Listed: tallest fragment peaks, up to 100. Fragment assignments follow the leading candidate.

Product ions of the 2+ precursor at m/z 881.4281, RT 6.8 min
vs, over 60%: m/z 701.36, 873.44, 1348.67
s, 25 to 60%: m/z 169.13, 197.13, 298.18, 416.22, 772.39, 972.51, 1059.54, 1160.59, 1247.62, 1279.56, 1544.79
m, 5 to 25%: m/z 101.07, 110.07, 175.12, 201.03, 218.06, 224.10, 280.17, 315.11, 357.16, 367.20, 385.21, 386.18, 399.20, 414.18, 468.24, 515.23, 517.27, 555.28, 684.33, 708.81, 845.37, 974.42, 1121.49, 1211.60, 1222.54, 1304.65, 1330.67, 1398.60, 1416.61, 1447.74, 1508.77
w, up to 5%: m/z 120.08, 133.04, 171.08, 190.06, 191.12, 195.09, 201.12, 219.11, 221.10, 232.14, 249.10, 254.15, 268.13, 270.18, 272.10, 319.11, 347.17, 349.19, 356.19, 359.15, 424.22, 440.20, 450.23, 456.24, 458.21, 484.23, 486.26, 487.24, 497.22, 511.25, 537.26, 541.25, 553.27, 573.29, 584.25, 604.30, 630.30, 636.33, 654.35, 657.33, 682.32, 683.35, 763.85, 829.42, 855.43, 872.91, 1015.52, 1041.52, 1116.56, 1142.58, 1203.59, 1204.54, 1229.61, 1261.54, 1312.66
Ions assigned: 133.04 [immonium C(cam)]; 169.13 [internal PV-CO]; 175.12 [y1]; 190.06 [a2]; 197.13 [internal PV]; 201.12 [internal VT]; 218.06 [b2]; 232.14 [y2]; 280.17 [internal PVT-H2O]; 298.18 [internal PVT]; 315.11 [b3]; 357.16 [internal C[+57.0215]PV]; 385.21 [internal PVTS]; 386.18 [a4]; 399.20 [y4-NH3]; 414.18 [b4]; 416.22 [y4]; 486.26 [internal PVTST]; 497.22 [b5-H2O]; 515.23 [b5]; 517.27 [y5]; 573.29 [internal PVTSTS]; 584.25 [b6-H2O]; 604.30 [y6]; 684.33 [y7-NH3]; 701.36 [y7]; 772.39 [y8]; 855.43 [y9-H2O]; 872.91 [parent-NH3^2]; 873.44 [y9]; 972.51 [y10]; 1041.52 [y11-H2O]; 1059.54 [y11]; 1142.58 [y12-H2O]; 1160.59 [y12]; 1229.61 [y13-H2O]; 1247.62 [y13]; 1330.67 [y14-H2O]; 1348.67 [y14]; 1447.74 [y15]; 1544.79 [y16]
Candidates:
* GC[+57.0215]PVTSTSVTAPSTPSGR (confident)
PTMs: carbamidomethylation on C2
Chemical formula: C71H120N22O28S
Cleavages seen: 15 of 17
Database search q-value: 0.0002
Neutral mass: 1760.842 Da

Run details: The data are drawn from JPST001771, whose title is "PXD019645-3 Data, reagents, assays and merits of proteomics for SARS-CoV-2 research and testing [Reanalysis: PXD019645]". Recorded for this sample: material: cells. Digestion of the proteins employed trypsin. Instrument used: Orbitrap Fusion Lumos.